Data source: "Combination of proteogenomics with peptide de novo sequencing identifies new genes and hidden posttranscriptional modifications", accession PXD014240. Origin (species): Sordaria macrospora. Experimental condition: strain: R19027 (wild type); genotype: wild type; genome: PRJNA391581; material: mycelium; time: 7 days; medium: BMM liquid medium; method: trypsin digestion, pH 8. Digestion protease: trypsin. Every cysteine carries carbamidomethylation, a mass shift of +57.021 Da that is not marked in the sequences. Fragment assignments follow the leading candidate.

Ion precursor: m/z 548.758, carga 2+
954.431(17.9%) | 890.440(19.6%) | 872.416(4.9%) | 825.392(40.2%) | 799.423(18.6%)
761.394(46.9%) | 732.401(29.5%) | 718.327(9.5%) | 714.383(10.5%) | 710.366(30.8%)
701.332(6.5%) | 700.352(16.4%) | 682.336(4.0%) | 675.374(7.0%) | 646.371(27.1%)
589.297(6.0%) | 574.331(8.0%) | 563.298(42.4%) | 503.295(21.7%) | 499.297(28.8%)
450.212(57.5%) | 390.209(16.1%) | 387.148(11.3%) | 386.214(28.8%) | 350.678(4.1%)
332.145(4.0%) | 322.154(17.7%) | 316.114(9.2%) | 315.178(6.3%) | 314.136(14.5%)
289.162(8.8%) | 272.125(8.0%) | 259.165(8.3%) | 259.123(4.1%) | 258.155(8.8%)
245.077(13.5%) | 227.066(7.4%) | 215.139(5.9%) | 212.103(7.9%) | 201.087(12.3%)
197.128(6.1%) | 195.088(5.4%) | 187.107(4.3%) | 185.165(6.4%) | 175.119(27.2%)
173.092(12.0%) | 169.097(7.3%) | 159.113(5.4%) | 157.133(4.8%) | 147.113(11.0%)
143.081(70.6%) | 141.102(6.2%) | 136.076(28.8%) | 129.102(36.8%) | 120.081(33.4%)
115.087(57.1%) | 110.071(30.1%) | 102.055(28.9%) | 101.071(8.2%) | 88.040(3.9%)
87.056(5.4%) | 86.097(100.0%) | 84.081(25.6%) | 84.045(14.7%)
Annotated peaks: 175.119 -> y1; 322.154 -> y2; 450.212 -> y3; 563.298 -> y4; 710.366 -> y5; 825.392 -> y6; 954.431 -> y7; 143.081 -> b2; 272.125 -> b3; 387.148 -> b4; 258.155 -> y2-CH4SO; 386.214 -> y3-CH4SO; 499.297 -> y4-CH4SO; 646.371 -> y5-CH4SO; 761.394 -> y6-CH4SO; 890.440 -> y7-CH4SO; 115.087 -> a2; 173.092 -> int. AE-CO; 201.087 -> int. AE; 227.066 -> int. ED-H2O; 245.077 -> int. ED; 316.114 -> int. AED; 84.045 -> imm. E-H2O; 86.097 -> imm. L/I; 88.040 -> imm. D; 101.071 -> imm. Q; 102.055 -> imm. E; 120.081 -> imm. F
Putative peptide: AAEDFLQM(ox)R
Confidence: 0.99
Chemical formula: C46H73N13O16S
Calculated monoisotopic mass: 1095.5019 Da
Intensity explained: 66%
Source protein: Protein kinase domain-containing protein (SMACR_02970, A0A8S9A330)
Location: 576-584
Observed mass: 1095.501 Da
Order taken from the database: none